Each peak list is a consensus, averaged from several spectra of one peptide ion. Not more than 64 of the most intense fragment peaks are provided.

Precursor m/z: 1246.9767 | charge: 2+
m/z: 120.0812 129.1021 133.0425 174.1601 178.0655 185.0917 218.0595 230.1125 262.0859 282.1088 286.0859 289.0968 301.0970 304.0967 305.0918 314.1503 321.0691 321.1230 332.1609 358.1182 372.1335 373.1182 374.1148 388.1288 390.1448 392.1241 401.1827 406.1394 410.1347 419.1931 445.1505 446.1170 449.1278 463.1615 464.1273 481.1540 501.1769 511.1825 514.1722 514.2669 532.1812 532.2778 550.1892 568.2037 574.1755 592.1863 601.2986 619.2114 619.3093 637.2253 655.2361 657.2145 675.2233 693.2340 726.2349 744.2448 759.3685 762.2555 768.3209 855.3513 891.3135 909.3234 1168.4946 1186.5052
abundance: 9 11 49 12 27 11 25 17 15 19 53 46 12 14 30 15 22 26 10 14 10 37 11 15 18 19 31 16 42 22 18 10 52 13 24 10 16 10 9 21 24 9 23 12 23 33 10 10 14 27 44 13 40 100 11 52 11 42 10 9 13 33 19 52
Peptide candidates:
- [Acetyl]-TC[Carbamidomethyl]C[Carbamidomethyl]QTSFC[Carbamidomethyl]GYPSFSISGTC[Carbamidomethyl]GSS: very strong, 99%
Modified residues: acetylation on the N-terminus, carbamidomethylation on C2, carbamidomethylation on C3, carbamidomethylation on C8 and carbamidomethylation on C19
Protein: Keratin-associated protein 1-5 (KRTAP1-5, Q9BYS1)
Stretches of unproven order: T1-C2, S6-Y10, P11-F13, C19-S22
Annotated peaks: imm(F) = 120.0812, imm(C(cam)) = 133.0425, internal-PS = 185.0917, internal-C[Carbamidomethyl]G = 218.0595, internal-QT = 230.1125, internal-TC[Carbamidomethyl] = 262.0859, b_2-H2O = 286.0859, internal-C[Carbamidomethyl]Q = 289.0968, b_2 = 304.0967, internal-C[Carbamidomethyl]GS = 305.0918, internal-PSF-H2O = 314.1503, internal-C[Carbamidomethyl]C[Carbamidomethyl] = 321.0691, internal-PSF = 332.1609, internal-C[Carbamidomethyl]QT-H2O = 372.1335, internal-C[Carbamidomethyl]QT = 390.1448, y_4-H2O = 392.1241, internal-SGTC[Carbamidomethyl] = 406.1394, y_4 = 410.1347, internal-PSFS = 419.1931, b_3-H2O = 446.1170, internal-C[Carbamidomethyl]C[Carbamidomethyl]Q = 449.1278, b_3 = 464.1273, y_5 = 511.1825, internal-PSFSI = 532.2778, y_6-H2O = 550.1892, y_6 = 568.2037, b_4-H2O = 574.1755, b_4 = 592.1863, internal-PSFSIS = 619.3093, y_7-H2O = 637.2253, y_7 = 655.2361, b_5-H2O = 675.2233, b_5 = 693.2340, b_6-H2O = 762.2555, y_8 = 768.3209, y_9 = 855.3513, b_7-H2O = 909.3234, y_12-H2O = 1168.4946, y_12 = 1186.5052

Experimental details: The sample derives from Homo sapiens. Ion dissociation was performed by HCD.